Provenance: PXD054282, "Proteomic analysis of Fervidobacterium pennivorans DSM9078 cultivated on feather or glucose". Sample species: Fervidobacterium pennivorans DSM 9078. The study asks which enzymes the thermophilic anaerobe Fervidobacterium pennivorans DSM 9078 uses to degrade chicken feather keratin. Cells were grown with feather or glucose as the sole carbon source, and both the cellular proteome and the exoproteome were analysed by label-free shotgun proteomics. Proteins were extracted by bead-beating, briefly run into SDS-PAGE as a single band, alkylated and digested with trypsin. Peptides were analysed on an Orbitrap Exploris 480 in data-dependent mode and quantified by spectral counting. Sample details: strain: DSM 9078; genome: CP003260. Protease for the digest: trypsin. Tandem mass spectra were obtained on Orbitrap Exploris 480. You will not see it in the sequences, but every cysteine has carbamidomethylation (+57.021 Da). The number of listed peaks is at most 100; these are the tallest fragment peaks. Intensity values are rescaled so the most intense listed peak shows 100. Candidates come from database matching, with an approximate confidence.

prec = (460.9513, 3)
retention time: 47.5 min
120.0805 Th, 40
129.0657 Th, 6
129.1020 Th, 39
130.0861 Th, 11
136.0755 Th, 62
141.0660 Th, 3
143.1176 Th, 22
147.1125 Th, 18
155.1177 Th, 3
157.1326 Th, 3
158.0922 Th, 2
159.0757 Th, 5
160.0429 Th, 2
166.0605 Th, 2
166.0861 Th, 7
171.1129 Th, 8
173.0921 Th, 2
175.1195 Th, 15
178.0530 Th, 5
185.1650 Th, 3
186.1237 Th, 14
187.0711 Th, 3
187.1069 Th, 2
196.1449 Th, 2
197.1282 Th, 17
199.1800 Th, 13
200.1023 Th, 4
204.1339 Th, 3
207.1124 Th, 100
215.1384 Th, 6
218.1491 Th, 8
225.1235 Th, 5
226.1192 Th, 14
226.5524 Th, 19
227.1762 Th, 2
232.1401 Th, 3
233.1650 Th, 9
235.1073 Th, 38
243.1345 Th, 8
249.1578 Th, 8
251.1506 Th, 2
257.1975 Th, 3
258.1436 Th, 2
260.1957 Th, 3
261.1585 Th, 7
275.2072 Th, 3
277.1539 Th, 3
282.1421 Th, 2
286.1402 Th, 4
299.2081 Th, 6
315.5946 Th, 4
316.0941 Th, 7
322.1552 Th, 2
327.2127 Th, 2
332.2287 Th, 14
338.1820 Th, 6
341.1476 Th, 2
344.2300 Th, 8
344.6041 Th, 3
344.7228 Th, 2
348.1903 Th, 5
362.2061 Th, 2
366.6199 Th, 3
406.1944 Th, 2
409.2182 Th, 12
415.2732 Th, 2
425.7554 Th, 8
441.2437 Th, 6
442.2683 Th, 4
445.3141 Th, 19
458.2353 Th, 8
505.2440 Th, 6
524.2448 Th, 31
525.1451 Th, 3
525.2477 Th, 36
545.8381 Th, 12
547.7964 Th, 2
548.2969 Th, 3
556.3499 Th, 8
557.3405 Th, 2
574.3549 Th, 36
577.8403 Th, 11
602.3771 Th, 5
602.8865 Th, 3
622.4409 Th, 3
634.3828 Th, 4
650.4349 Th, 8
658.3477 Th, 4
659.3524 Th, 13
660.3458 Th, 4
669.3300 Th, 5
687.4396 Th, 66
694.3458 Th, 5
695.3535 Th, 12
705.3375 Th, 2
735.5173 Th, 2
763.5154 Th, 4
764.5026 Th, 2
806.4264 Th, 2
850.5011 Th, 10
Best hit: IIVARPLIPM(+15.99)GGK (prob. 90%)
Elemental formula: C63H113N17O15S
Precursor mass error: -0.1 ppm
Intensity explained: 16%
Cleavages seen: 8 of 12
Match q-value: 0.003
Protein match: PhoH family protein (Ferpe_1045, H9UCA9)
Protein's organism: Fervidobacterium pennivorans
Observed mass: 1379.832 Da
Explained peaks:
| m/z | ion |
|---|---|
| 129.10 | y1-18 |
| 130.09 | y1-17 |
| 147.11 | y1 |
| 186.12 | y2-18 |
| 187.11 | y2-17 |
| 199.18 | a2 |
| 204.13 | y2 |
| 227.18 | b2 |
| 261.16 | y3 |
| 441.24 | y5-64 |
| 505.24 | y5 |
| 545.84 | y11-64(2+) |
| 577.84 | y11(2+) |
| 622.44 | a6 |
| 634.38 | y12(2+) |
| 650.43 | b6 |
| 763.52 | b7 |